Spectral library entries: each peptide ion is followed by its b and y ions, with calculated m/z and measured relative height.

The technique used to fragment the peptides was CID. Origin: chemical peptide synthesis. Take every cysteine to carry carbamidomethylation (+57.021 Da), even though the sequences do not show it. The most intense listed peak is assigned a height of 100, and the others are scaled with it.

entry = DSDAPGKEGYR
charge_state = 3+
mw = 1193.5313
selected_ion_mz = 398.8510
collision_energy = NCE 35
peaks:
175.119(18) y1; 203.066(19) b2; 318.093(9) b3; 326.674(8) y5++; 336.153(3) b7++
338.182(3) y2; 355.185(7) y6++; 389.130(21) b4; 395.204(2) y3; 403.711(21) y7++
429.185(2) b9++; 439.230(48) y8++; 486.183(2) b5; 496.743(100) y9++; 524.246(10) y4
540.259(8) y10++; 652.341(1) y5; 709.363(5) y6

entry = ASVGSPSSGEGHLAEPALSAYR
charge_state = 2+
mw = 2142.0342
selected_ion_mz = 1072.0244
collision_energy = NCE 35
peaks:
409.219(2) y3; 496.251(8) y4; 586.283(2) b7; 609.336(5) y5; 680.373(2) y6
735.870(2) y14++; 767.860(1) b17++; 777.425(100) y7; 779.386(9) y15++; 822.902(3) y16++
824.402(1) b18++; 859.379(3) b10; 871.429(56) y17++; 903.437(1) b20++; 906.468(33) y8
914.945(13) y18++; 916.401(3) b11; 943.456(21) y19++; 977.505(43) y9; 984.969(3) b21++
992.990(15) y20++; 1036.506(7) y21++; 1053.460(20) b12; 1090.589(25) y10; 1166.544(21) b13
1227.648(10) y11; 1237.581(21) b14; 1284.670(22) y12; 1366.623(51) b15; 1413.712(4) y13
1463.676(1) b16; 1470.734(8) y14; 1534.713(4) b17; 1557.766(6) y15; 1644.798(2) y16
1647.797(6) b18; 1734.829(1) b19; 1741.850(9) y17; 1805.866(1) b20; 1968.930(2) b21

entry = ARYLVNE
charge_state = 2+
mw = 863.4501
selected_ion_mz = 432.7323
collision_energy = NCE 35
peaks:
148.060(17) y1; 228.146(7) b2; 262.103(74) y2; 359.206(13) b6++; 361.172(14) y3
391.209(2) b3; 397.214(1) y6++; 504.293(21) b4; 603.361(100) b5; 637.319(5) y5
717.404(44) b6

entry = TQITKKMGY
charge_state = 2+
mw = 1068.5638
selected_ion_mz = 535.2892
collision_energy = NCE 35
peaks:
182.081(11) y1; 230.114(65) b2; 239.103(10) y2; 343.198(15) b3; 364.194(2) y6++
370.143(10) y3; 416.241(12) b7++; 420.736(25) y7++; 444.245(59) b4; 444.752(37) b8++
484.765(15) y8++; 498.238(21) y4; 572.340(2) b5; 626.333(19) y5; 700.435(10) b6
727.381(77) y6; 831.476(9) b7; 840.465(100) y7; 888.497(10) b8

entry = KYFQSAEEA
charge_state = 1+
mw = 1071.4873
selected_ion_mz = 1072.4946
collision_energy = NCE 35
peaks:
439.234(4) b3; 506.209(2) y5; 567.293(6) b4; 634.268(6) y6; 654.325(7) b5
725.362(22) b6; 781.336(10) y7; 854.404(52) b7; 944.400(7) y8; 983.447(100) b8

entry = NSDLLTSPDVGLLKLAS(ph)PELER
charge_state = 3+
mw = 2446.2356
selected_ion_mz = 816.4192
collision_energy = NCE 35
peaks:
304.162(1) y2; 317.109(19) b3; 417.246(5) y3; 430.193(22) b4; 441.192(1) y7++
497.734(6) y8++; 543.277(31) b5; 546.288(3) y4; 643.341(25) y5; 644.325(25) b6
674.865(5) y11++; 703.376(8) y12++; 727.398(8) b14++; 731.357(17) b7; 752.910(47) y13++
783.940(34) b15++; 819.459(9) b16++; 828.410(4) b8; 858.950(4) y15++; 881.376(4) y7
902.466(35) y16++; 902.958(58) b17++; 943.437(6) b9; 951.485(23) b18++; 952.990(100) y17++
994.461(3) y8; 1009.532(70) y18++; 1016.006(5) b19++; 1042.505(8) b10; 1066.074(25) y19++
1072.548(8) b20++; 1099.527(4) b11; 1122.555(5) y9; 1123.588(23) y20++; 1137.069(3) b21++
1325.695(3) b13; 1405.745(3) y12

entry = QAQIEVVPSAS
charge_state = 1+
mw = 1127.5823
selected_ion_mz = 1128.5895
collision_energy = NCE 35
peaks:
361.172(1) y4; 441.246(2) b4; 460.240(3) y5; 570.288(3) b5; 669.357(18) b6
688.351(1) y7; 768.425(100) b7; 801.435(1) y8; 865.478(3) b8; 929.494(1) y9
952.510(4) b9; 1023.547(55) b10